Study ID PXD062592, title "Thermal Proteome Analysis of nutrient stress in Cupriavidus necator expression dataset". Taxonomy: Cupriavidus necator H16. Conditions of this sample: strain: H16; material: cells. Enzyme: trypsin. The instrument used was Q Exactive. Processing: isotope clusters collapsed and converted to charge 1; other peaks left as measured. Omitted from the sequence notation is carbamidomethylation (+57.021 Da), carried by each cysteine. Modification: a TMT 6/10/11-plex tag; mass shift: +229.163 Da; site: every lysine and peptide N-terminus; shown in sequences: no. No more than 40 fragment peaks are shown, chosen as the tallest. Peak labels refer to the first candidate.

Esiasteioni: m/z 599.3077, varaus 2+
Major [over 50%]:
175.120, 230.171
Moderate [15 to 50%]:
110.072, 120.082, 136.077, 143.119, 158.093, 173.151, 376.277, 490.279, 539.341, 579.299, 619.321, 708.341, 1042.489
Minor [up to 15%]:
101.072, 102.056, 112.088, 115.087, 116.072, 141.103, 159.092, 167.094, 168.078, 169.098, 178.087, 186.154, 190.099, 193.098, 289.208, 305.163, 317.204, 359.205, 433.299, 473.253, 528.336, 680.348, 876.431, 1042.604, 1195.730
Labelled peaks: 175.120 -> y1 +R | 490.279 -> y4 +PAF | 619.321 -> y5 +E | 317.204 -> b1 +S | 579.299 -> b3 +FD | 708.341 -> b4 +E | 876.431 -> b6 +PA | 158.093 -> y1-NH3 | 305.163 -> y2-NH3 | 473.253 -> y4-NH3 | 289.208 -> a1 | 680.348 -> a4 | 141.103 -> int PA-CO | 169.098 -> int PA | 102.056 -> Imm-E | 112.088 -> Imm-R-NH3 | 120.082 -> Imm-F | 230.171 -> intact tag
Suggested sequence: SFDEPAFR
Estimated probability: 0.99
Formula: C52[13C]4H81N12[15N]O16 | Matched intensity: 61% | Cleavages seen: 5 of 7 | From protein: AMP nucleosidase (amn, Q0K548) | Residues: 488-495 | Protein's organism: Cupriavidus necator | Precursor neutral mass: 1196.601 Da | Order not shown by the fragments: F2-D3, P5-A6